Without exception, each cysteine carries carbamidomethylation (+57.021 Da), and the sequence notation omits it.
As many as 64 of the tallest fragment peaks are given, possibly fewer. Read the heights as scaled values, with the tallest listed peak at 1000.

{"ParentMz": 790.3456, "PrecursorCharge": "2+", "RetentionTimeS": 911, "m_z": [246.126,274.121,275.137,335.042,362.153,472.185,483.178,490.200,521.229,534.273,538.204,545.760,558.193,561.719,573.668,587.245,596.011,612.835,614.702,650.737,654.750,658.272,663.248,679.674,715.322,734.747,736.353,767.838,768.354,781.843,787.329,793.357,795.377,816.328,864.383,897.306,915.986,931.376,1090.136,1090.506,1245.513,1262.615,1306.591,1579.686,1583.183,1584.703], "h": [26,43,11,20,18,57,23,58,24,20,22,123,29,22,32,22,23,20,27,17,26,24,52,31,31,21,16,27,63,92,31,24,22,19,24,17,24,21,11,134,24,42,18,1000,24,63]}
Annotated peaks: precursor 1579.686 | y11 1090.506 | y11^2 545.760 | precursor-NH3^2 781.843 | b4 490.200 | b4-H2O 472.185 | b2 274.121 | b7 787.329 | a2 246.126 | y8 793.357 | b5 587.245 | b9 931.376 | y13 1306.591 | y7 736.353
Interpretation: CLSEPEAGSDATSQK, probability 0.80; or another sequence or form, probability 0.20

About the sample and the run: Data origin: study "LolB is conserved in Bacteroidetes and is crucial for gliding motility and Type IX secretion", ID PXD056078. Derived from Flavobacterium johnsoniae. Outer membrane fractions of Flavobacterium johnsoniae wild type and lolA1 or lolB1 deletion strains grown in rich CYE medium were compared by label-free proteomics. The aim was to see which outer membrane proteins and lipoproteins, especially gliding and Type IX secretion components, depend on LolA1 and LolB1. The protein sample was treated with trypsin for digestion. Instrument: timsTOF Pro.